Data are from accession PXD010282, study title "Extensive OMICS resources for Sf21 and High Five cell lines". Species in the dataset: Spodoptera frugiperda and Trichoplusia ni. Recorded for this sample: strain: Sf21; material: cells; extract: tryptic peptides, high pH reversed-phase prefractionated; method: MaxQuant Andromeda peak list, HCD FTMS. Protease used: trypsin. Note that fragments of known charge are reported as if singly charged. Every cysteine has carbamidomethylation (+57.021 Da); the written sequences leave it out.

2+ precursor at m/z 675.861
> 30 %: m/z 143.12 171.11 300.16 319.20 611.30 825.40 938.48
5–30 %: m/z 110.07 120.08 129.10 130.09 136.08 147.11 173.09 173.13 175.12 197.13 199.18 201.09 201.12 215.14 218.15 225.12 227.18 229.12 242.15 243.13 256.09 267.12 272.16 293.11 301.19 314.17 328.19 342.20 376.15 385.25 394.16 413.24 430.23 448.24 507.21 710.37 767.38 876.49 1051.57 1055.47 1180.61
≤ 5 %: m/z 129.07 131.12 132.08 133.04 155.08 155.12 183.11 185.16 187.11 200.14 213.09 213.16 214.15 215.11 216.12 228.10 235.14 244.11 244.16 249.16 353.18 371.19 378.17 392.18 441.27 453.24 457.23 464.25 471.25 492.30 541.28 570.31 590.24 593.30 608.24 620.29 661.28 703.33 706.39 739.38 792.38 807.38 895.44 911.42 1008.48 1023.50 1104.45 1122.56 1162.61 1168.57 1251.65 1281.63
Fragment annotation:
- 129.10: y1-H2O
- 130.09: y1-NH3
- 136.08: imm(Y)
- 143.12: a2
- 147.11: y1
- 155.08: internal TA-H2O
- 171.11: b2
- 173.09: internal TA
- 199.18: internal II-CO
- 200.14: y2-H2O
- 201.09: internal AE
- 201.12: y2-NH3
- 215.14: internal EI-CO
- 218.15: y2
- 225.12: internal EI-H2O
- 227.18: internal II
- 229.12: internal ID
- 243.13: internal EI
- 272.16: a3
- 293.11: internal YE
- 300.16: b3
- 301.19: y3-H2O
- 314.17: internal AEI
- 319.20: y3
- 328.19: internal IDV
- 342.20: internal IID
- 376.15: internal YET-H2O
- 378.17: internal DVY
- 385.25: a4
- 392.18: internal VYE
- 394.16: internal YET
- 413.24: b4
- 430.23: y4-H2O
- 441.27: internal IIDV
- 448.24: y4
- 471.25: internal EIID
- 507.21: internal DVYE
- 593.30: y5-H2O
- 611.30: y5
- 710.37: y6
- 807.38: y7-H2O
- 825.40: y7
- 938.48: y8
- 1051.57: y9
- 1162.61: y10-H2O
- 1180.61: y10
- 1251.65: y11
Candidate sequences:
  VAEIIDVYETAK, 0.99
Modifications: none
Molecular formula: C61H99N13O21
Calculated monoisotopic mass: 1349.7078 Da
Matched intensity: 75%
Bond coverage: 11 of 11
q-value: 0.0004
Measured neutral mass: 1349.707 Da
Residues the ladder does not order: none